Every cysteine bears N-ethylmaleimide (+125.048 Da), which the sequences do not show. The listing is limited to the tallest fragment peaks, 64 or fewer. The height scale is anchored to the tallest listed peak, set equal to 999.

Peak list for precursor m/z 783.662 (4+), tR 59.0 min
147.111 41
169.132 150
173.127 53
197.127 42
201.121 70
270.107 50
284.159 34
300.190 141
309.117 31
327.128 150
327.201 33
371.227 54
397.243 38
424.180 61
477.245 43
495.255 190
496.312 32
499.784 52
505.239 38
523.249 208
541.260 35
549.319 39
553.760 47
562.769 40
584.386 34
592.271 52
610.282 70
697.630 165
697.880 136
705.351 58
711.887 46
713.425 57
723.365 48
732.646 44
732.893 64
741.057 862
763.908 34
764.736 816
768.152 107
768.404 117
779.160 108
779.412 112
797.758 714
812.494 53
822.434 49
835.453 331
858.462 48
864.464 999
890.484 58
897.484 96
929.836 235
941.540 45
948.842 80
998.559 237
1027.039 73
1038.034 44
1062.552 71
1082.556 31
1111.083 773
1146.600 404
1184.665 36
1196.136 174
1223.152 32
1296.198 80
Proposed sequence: EGTGPVSLVAPAGTDRPAAAESVGEVERPALK - 99%
Calculated mass: 3130.6259 Da
Cleavages seen: 20 of 31
Peaks accounted for: 147.11 is y1, 169.13 is int(PV-CO), 173.13 is int(SL-CO), 197.13 is int(PV), 201.12 is int(SL), 270.11 is b3-H2O, 284.16 is int(PVS), 300.19 is int(VSL), 327.13 is b4-H2O, 371.23 is int(SLVA), 397.24 is int(PVSL), 424.18 is b5-H2O, 496.31 is int(PVSLV), 499.78 is y9²⁺, 523.25 is b6-H2O, 541.26 is b6, 549.32 is y10²⁺, 584.39 is y5, 610.28 is b7-H2O, 711.89 is y29⁴⁺, 713.43 is y6, 723.37 is b8-H2O, 741.06 is y22³⁺, 763.91 is y15²⁺, 764.74 is y23³⁺, 779.16 is precursor-H2O⁴⁺, 779.41 is precursor-NH3⁴⁺, 797.76 is y24³⁺, 812.49 is y7, 822.43 is b9-H2O, 835.45 is y25³⁺, 864.46 is y26³⁺, 890.48 is y17²⁺, 897.48 is y27³⁺, 929.84 is y28³⁺, 941.54 is y8, 948.84 is y29³⁺, 998.56 is y9, 1027.04 is y20²⁺, 1062.55 is y21²⁺, 1111.08 is y22²⁺, 1146.60 is y23²⁺, 1184.67 is y11, 1196.14 is y24²⁺, 1296.20 is y26²⁺

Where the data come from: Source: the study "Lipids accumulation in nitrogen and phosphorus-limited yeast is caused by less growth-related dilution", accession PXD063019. The study's record names Yarrowia lipolytica and Rhodotorula toruloides. Recorded for this sample: strain: IFO0880; material: cells; method: label-free data-dependent acquisition, Orbitrap Fusion Lumos. Proteolysis: trypsin. Fragmentation was carried out by HCD.